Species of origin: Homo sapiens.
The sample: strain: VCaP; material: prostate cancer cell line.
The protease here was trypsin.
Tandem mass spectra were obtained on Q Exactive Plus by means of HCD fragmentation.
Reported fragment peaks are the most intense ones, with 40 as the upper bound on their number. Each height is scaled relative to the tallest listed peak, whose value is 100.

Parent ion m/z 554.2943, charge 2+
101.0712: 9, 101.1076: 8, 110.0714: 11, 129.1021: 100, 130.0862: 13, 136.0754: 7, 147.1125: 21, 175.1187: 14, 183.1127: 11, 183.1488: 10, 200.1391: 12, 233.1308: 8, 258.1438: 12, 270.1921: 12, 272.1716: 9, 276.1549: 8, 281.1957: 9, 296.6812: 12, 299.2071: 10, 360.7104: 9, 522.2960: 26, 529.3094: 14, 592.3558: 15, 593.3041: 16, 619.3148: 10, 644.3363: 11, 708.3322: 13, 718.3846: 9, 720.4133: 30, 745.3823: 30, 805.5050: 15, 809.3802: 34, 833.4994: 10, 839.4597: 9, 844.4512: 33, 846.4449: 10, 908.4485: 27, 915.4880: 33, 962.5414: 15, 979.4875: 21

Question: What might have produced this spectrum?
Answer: KAVTDAIM[Oxidation]SR
Confidence in the match: firm

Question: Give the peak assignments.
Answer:
101.1076,a1+
175.1187,y1+
183.1127,b2-NH3+
200.1391,b2+
258.1438,b5++
281.1957,b3-H2O+
299.2071,b3+
522.2960,precursor-CH4SO++
529.3094,y5-CH4SO+
593.3041,y5+
644.3363,y6-CH4SO+
708.3322,y6+
745.3823,y7-CH4SO+
809.3802,y7+
844.4512,y8-CH4SO+
846.4449,b8+
908.4485,y8+
915.4880,y9-CH4SO+
979.4875,y9+
Likely co-fragmented peptide: RLPPQQIEK [z=2] - y1+ 147.1125, b2+ 270.1921, y2+ 276.1549, b5+ 592.3558, b6+ 720.4133, b7+ 833.4994, y7+ 839.4597, b8+ 962.5414